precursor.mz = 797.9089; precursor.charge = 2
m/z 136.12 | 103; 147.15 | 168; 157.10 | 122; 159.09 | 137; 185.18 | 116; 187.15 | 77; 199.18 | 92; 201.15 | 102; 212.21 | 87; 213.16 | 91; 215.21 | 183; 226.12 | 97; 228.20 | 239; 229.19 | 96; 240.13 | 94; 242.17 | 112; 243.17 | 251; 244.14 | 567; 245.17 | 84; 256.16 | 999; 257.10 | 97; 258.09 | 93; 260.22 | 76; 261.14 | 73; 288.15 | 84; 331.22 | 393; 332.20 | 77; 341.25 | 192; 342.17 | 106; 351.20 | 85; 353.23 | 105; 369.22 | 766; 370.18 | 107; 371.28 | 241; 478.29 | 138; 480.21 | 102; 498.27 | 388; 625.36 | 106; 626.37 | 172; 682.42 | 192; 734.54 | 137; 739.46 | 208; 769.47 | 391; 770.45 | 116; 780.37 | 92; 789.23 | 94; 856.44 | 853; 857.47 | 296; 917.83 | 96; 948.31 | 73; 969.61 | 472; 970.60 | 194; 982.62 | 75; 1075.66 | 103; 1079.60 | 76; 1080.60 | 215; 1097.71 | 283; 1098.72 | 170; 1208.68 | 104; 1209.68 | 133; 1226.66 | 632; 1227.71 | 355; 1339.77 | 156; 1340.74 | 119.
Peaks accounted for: 147.15 y(1), 157.10 b(1), 226.12 y(2)-H2O, 228.20 a(2), 244.14 y(2), 256.16 b(2), 331.22 y(3), 341.25 a(3), 351.20 b(3)-H2O, 369.22 b(3), 370.18 b(3) 13C, 478.29 y(4), 480.21 b(4)-H2O, 498.27 b(4), 625.36 y(5), 626.37 b(5), 682.42 y(6), 739.46 b(6), 769.47 y(7), 770.45 y(7) 13C, 789.23 prec-H2O²⁺, 856.44 y(8), 857.47 y(8) 13C, 969.61 y(9), 1079.60 y(10)-H2O, 1080.60 y(10)-NH3, 1097.71 y(10), 1098.72 y(10) 13C, 1208.68 y(11)-H2O, 1209.68 y(11)-NH3, 1226.66 y(11), 1227.71 y(11) 13C, 1339.77 y(12), 1340.74 y(12) 13C
Assignment: (+27.99)-QVIEQLSSGFFSPK
ID confidence: very likely, 90%
Runners-up: none found
Theoretical neutral mass: 1593.8039 Da
Precursor error: -0.4 ppm
Matched intensity: 74%
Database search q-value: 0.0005
Species: Homo sapiens
Observed mass: 1593.803 Da
Residues whose order the peaks leave open: none

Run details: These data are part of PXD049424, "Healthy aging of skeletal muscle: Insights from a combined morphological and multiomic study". Species sampled: Homo sapiens. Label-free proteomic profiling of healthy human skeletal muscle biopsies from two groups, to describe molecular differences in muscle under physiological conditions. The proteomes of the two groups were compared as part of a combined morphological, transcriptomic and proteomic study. Conditions of this sample: material: skeletal muscle biopsy; clinical group: healthy (no neuromuscular disorder); extract: whole tissue protein lysate, tryptic digest. The protein sample was treated with trypsin for digestion. Tandem mass spectra were obtained on Orbitrap Fusion Lumos by means of HCD fragmentation. Fragment tolerance: 0.5 m/z.